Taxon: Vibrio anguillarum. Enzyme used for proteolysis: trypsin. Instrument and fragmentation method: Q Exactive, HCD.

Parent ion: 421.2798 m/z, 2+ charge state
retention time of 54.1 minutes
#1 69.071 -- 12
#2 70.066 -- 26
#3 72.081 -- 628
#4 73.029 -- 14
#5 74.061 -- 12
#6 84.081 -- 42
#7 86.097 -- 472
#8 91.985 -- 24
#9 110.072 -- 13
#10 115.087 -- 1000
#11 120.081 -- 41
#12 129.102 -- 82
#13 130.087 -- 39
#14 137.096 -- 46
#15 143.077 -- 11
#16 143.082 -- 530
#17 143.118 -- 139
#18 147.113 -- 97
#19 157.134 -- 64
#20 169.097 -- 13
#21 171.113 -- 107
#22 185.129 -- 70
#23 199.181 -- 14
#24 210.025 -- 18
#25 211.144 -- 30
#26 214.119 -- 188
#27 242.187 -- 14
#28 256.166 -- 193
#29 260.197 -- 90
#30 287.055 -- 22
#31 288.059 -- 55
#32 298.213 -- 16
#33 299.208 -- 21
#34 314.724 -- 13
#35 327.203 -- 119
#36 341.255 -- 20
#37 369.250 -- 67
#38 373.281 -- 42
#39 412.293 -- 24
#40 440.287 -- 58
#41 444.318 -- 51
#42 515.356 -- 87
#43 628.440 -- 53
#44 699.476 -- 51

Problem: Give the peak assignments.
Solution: 147.113 -> y1 +K; 260.197 -> y2 +L; 373.281 -> y3 +L; 444.318 -> y4 +A; 515.356 -> y5 +A; 628.440 -> y6 +I; 314.724 -> y6²⁺; 699.476 -> y7 +A; 143.082 -> b1 +[+43.0058]-V; 214.119 -> b2 +A; 327.203 -> b3 +I; 129.102 -> y1-H2O; 130.087 -> y1-NH3; 242.187 -> y2-H2O; 115.087 -> a1; 299.208 -> a3; 157.134 -> internal AI-CO; 185.129 -> internal AI; 256.166 -> internal AIA; 298.213 -> internal ALL; 369.250 -> internal IAAL; 72.081 -> Imm-V; 84.081 -> Imm-K-NH3; 86.097 -> Imm-L/I

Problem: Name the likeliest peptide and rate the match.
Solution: [+43.0058]-VAIAALLK
Confidence in the match: 90%

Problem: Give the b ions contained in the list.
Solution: b1, b2 and b3.

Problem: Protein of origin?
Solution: Small ribosomal subunit protein uS8 (rpsH, A0A191W6K9), residues 34 to 41.

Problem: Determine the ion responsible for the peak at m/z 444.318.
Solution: The peak at m/z 444.318 is assigned to y4, which represents the last 4 residues (ALLK), charge 1+.

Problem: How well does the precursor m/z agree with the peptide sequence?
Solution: The theoretical value, m/z 421.2789, yields a relative error of +2.1 ppm.